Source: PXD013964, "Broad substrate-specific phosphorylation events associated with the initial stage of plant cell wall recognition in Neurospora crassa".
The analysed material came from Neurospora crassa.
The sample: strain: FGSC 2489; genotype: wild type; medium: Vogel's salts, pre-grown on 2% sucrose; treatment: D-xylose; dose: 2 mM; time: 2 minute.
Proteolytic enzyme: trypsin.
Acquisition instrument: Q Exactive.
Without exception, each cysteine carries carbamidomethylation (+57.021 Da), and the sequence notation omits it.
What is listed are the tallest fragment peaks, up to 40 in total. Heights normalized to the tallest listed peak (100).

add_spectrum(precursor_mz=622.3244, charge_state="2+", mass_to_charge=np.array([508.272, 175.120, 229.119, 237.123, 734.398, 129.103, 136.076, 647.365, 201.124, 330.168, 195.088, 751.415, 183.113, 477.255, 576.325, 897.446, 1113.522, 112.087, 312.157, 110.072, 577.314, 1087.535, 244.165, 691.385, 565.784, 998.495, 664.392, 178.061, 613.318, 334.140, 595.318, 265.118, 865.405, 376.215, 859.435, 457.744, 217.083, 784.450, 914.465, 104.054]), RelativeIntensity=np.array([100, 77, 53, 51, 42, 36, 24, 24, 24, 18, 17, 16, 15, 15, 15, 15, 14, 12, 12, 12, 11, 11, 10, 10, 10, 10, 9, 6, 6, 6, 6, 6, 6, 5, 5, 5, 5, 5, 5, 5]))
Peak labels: 175.120 y1; 664.392 y5; 751.415 y6; 376.215 y6(2+); 457.744 y7(2+); 508.272 y8(2+); 565.784 y9(2+); 229.119 b2; 330.168 b3; 477.255 y3-NH3; 576.325 y4-NH3; 647.365 y5-NH3; 734.398 y6-NH3; 312.157 b3-H2O; 201.124 a2; 613.318 prec-H2O(2+); 217.083 int. DT; 237.123 int. TY-CO; 265.118 int. TY; 112.087 Imm-R-NH3; 136.076 Imm-Y
Peptide call: LDTYSAVYRR (confidence 0.99)
Modifications: none
Molecular formula: C55H86N16O17
Theoretical neutral mass: 1242.6357 Da
Precursor error: -1.2 ppm
Cleavages seen: 6 of 9
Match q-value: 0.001
Taxon: Neurospora crassa
Order not shown by the fragments: A6-R9